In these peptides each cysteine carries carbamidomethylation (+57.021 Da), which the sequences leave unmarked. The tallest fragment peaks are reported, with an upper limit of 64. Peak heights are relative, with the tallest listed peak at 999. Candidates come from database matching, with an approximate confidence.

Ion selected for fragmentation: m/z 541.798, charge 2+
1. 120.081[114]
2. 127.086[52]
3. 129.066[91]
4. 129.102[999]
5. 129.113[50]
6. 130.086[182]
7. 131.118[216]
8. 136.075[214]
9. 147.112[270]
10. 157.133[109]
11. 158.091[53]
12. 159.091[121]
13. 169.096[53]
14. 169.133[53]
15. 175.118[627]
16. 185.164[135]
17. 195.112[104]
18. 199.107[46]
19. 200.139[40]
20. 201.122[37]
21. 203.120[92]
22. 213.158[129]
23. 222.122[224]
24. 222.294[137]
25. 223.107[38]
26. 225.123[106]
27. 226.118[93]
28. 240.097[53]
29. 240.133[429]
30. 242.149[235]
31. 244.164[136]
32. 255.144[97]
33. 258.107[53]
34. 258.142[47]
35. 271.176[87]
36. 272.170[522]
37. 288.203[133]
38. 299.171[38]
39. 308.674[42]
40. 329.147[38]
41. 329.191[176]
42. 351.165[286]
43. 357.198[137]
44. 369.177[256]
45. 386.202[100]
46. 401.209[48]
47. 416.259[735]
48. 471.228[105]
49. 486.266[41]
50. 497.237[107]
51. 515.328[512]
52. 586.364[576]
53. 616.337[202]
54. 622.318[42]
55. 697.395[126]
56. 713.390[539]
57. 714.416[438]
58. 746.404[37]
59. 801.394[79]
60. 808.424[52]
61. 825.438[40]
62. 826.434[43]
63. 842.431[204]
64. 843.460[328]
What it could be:
* (pyro)-QKEQAVGAIR, probability 0.99
Modifications: cyclisation to pyroglutamate on the N-terminus; Formula: C46H79N15O15; Calculated monoisotopic mass: 1081.5880 Da; Cleavages seen: 7 of 9; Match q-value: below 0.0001; From protein: UPF0488 protein C8orf33 homolog (Q3U6N9); Species: Mus musculus; Observed mass: 1081.581 Da; Residues the ladder does not order: Q1-K2, G7-A8
Explained peaks: 175.118 [y1], 288.203 [y2], 416.259 [y4], 515.328 [y5], 586.364 [y6], 714.416 [y7], 843.460 [y8], 240.133 [b2], 369.177 [b3], 497.237 [b4], 158.091 [y1-NH3], 271.176 [y2-NH3], 697.395 [y7-NH3], 826.434 [y8-NH3], 222.122 [b2-H2O], 223.107 [b2-NH3], 351.165 [b3-H2O], 129.066 [internal-GA], 240.097 [internal-EQ-H2O], 242.149 [internal-GAI], 258.107 [internal-EQ], 258.142 [internal-KE], 299.171 [internal-QAV], 386.202 [internal-KEQ], 129.113 [imm(R)]

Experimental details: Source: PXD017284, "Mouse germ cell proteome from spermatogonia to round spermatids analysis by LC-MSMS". Source organism: Mus musculus. Recorded for this sample: material: male germ cells; fraction: fraction 1. Digested with trypsin. How were the spectra acquired? On Q Exactive HF, using HCD.